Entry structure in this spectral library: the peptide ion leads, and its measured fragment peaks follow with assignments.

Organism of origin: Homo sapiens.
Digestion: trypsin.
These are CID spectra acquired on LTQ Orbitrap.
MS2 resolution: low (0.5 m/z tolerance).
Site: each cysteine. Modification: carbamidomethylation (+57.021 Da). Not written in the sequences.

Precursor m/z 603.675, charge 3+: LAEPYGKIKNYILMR
- 185.10;37 <b2>
- 477.18;44
- 489.06;30
- 490.07;32
- 499.69;91
- 531.09;70
- 536.52;402 <y13-18^3>
- 550.97;64
- 558.22;70
- 559.45;100
- 567.09;65
- 571.16;63
- 573.51;87
- 581.54;80
- 582.79;211
- 584.51;57
- 585.35;168
- 586.22;162
- 588.54;86
- 589.44;62
- 590.61;77
- 591.44;153
- 592.25;76
- 593.17;102
- 594.29;188
- 618.62;34
- 643.40;42
- 668.44;33
- 676.82;44
- 681.27;35
- 683.26;85
- 685.45;109
- 687.64;72
- 689.39;31
- 691.90;39
- 695.44;65 <y5>
- 697.37;36
- 698.21;32
- 700.21;66
- 707.66;52
- 711.85;65
- 715.01;30
- 717.95;64
- 718.83;62
- 728.06;117
- 728.98;31
- 733.92;40
- 737.38;49
- 739.92;47
- 743.27;59
- 745.26;59
- 746.26;32
- 748.72;1000 <y12^2>
- 766.20;64
- 767.00;36
- 773.76;35
- 781.85;30
- 804.23;250
- 809.48;97 <y6>
- 813.26;234 <y13^2>
- 819.17;154
- 819.95;44
- 831.60;40
- 848.81;144 <y14^2>
Match confidence: secure